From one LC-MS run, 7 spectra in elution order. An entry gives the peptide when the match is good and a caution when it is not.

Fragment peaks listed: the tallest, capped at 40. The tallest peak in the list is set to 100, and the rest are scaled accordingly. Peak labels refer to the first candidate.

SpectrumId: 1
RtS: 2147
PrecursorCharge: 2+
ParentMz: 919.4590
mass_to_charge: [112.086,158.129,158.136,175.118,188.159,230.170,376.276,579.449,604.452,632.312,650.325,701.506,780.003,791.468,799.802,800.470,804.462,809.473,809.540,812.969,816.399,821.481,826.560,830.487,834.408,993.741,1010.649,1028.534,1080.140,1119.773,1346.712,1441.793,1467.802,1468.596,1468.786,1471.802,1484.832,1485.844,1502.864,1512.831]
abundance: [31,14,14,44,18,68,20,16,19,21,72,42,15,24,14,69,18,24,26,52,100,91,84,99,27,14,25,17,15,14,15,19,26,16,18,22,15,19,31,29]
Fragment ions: no ion series assigned
Top candidate: no reliable match

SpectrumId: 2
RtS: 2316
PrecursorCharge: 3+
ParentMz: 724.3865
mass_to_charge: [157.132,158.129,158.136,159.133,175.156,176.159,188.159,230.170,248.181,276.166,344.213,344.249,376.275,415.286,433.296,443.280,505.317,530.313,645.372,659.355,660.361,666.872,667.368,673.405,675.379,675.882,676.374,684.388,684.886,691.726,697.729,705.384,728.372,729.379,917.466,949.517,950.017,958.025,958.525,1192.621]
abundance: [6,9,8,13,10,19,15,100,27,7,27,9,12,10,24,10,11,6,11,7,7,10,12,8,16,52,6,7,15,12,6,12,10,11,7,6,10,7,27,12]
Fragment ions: no ion series assigned
Top candidate: not identified

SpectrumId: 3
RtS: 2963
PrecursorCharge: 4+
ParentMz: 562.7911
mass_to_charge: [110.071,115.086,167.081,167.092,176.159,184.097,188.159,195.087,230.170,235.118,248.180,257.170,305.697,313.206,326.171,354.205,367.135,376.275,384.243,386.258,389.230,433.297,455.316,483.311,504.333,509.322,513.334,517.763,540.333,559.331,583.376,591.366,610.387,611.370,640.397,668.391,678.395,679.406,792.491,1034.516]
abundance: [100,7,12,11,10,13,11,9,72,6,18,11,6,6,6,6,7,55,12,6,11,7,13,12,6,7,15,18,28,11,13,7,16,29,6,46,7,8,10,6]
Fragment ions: no ion series assigned
Top candidate: unknown

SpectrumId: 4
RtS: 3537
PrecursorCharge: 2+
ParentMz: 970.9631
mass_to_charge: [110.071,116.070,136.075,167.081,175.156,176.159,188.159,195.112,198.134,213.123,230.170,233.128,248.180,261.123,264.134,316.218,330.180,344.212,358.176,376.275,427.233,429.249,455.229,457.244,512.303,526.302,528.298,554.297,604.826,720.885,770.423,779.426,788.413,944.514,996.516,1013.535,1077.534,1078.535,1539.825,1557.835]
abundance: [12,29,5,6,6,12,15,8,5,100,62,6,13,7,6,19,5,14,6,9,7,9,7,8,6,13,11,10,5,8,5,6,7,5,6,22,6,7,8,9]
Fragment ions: 116.070 y1, 136.075 Imm-Y, 195.112 y2-H2O, 213.123 y2, 230.170 cleaved tag, 316.218 a1, 344.212 b1, 358.176 int PPY, 455.229 int PPPY, 457.244 y4-H2O, 528.298 b3-CH4SO, 554.297 int PPPYV, 788.413 b5-CH4SO, 944.514 b6-CH4SO, 1077.534 b7-H3PO4, 1078.535 b7-H3PO4 iso1
Top candidate: [TMT6plex]-NM[Oxidation]TPYRS[Phospho]PPPYVPP (prob. 65%) or [TMT6plex]-NM[Oxidation]T[Phospho]PYRSPPPYVPP (prob. 20%) or another sequence or form (prob. 15%)
The peaks do not settle the modification site.

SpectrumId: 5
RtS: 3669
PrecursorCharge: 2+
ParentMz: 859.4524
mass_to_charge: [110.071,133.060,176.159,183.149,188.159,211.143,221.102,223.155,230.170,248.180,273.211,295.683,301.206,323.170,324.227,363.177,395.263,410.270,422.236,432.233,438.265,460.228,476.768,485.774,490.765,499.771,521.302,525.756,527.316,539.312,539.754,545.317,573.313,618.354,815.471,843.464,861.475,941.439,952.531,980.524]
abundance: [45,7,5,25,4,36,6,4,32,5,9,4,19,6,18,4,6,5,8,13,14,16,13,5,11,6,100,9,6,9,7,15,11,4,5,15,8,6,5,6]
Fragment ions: no ion series assigned
Top candidate: none found

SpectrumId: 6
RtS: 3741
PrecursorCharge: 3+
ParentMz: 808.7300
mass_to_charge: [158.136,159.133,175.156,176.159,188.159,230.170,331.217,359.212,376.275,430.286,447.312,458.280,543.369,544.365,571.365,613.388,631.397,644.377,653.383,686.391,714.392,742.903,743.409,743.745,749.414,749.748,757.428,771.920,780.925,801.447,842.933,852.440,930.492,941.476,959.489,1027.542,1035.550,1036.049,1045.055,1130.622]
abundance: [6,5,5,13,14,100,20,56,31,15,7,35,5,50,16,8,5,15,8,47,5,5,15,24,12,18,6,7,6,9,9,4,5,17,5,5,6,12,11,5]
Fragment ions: no ion series assigned
Top candidate: none found

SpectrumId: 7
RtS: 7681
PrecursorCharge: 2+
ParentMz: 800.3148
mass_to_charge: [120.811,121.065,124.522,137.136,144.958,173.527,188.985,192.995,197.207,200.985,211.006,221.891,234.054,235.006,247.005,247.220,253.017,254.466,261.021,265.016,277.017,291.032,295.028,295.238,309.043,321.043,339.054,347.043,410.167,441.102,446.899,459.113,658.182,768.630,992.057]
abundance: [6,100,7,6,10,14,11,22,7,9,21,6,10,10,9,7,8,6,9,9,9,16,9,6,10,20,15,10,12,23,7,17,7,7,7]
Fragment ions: no ion series assigned
Top candidate: no confident match

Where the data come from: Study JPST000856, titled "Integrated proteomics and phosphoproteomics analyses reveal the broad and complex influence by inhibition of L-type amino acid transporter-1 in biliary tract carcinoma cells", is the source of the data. Species: Homo sapiens. Recorded for this sample: strain: KKU-100; material: biliary tract cancer cells; extract: IMAC phosphopeptide enrichment. Digestion: trypsin. Measurements were performed with Q Exactive as the instrument.